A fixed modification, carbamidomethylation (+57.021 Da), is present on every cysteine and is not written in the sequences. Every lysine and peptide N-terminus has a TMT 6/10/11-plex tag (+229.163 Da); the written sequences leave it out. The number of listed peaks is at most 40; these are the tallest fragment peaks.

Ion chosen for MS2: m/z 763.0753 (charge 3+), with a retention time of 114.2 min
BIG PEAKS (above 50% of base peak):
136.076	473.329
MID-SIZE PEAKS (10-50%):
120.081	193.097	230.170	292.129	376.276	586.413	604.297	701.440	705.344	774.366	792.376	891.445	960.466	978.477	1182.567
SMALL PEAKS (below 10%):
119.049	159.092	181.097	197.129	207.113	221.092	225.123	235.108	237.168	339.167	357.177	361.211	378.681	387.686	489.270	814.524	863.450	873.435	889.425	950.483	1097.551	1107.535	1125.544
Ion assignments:
imm(F): 120.081
imm(Y): 136.076
int. GY-CO: 193.097
int. SF-CO: 207.113
int. GY: 221.092
intact tag: 230.170
int. SF: 235.108
y2²⁺: 237.168
int. YQ: 292.129
int. QLD: 357.177
b1: 361.211
y1: 376.276
y2: 473.329
b2: 489.270
y3: 586.413
b3: 604.297
y4: 701.440
b4: 705.344
b5-H2O: 774.366
b5: 792.376
y5: 814.524
a6: 863.450
b6-H2O: 873.435
b6: 891.445
a7: 950.483
b7-H2O: 960.466
b7: 978.477
a8: 1097.551
b8-H2O: 1107.535
b8: 1125.544
b9: 1182.567
Likeliest peptide: MQDTSVSFGYQLDLPK
Estimated probability: 99%
Bonds covered: 14 of 15
From protein: Mitochondrial import receptor subunit TOM40 homolog (TOMM40, O96008)
Organism: Homo sapiens
Neutral mass: 2286.204 Da
Order not shown by the fragments: Y10-Q11

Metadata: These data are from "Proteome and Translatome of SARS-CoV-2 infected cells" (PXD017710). The biological material was derived from Homo sapiens. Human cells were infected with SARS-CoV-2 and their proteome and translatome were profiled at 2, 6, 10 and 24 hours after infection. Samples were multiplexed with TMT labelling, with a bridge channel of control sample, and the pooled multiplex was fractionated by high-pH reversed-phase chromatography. Sample details: run type: fraction series; material: cells; fraction: 5. Enzyme: trypsin. The fragmentation method was HCD, and the measurements were made on Q Exactive HF.